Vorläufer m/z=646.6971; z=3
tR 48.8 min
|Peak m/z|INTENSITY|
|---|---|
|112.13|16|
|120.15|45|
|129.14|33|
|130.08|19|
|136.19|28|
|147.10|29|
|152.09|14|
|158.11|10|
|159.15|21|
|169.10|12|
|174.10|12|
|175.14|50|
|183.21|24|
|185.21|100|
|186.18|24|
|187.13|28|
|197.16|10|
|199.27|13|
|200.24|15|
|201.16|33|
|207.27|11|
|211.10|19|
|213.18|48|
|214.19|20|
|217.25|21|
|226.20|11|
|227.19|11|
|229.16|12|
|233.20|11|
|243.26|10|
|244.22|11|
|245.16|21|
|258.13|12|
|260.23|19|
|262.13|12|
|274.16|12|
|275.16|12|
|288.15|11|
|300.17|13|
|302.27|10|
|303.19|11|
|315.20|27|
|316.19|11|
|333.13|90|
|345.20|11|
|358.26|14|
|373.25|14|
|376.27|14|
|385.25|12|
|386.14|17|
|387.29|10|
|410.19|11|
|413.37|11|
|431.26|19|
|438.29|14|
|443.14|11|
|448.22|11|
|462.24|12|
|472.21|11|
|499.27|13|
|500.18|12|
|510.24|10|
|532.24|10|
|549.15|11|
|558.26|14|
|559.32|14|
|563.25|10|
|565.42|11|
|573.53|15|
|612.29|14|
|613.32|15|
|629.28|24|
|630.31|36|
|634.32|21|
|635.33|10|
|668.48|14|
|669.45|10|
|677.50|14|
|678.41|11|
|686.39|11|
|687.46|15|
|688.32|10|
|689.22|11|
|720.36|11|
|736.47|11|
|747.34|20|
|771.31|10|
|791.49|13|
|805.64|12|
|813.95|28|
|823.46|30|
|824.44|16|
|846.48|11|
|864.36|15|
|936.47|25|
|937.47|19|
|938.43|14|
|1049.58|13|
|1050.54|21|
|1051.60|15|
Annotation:
mz,ion
129.14,y(1)-18
147.10,y(1)
185.21,a(2)
213.18,b(2)
260.23,y(2)
373.25,y(3)
438.29,b(5)-18
558.26,y(5) or b(10)^2+
677.50,y(11)^2+
686.39,y(6)
813.95,y(14)^2+
823.46,y(7)
824.44,y(7) isotope
1050.54,y(9)
1051.60,y(9) isotope
Likeliest peptide: VIVSGEW(kyn)LLNHQGQLIK
Confidence: 0.75
Could also be: none close
Neutral mass: 1937.069 Da

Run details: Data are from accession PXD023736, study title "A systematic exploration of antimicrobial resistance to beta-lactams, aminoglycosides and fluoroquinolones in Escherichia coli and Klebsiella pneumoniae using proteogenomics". Origin (species): Escherichia coli. Conditions of this sample: material: cell pellet; medium: Mueller-Hinton II broth; time: overnight culture. The peptides come from proteins digested with trypsin. The spectra come from Orbitrap Fusion Lumos, and fragmentation was by HCD. Fragments were measured at unit resolution, so match them within 0.5 m/z.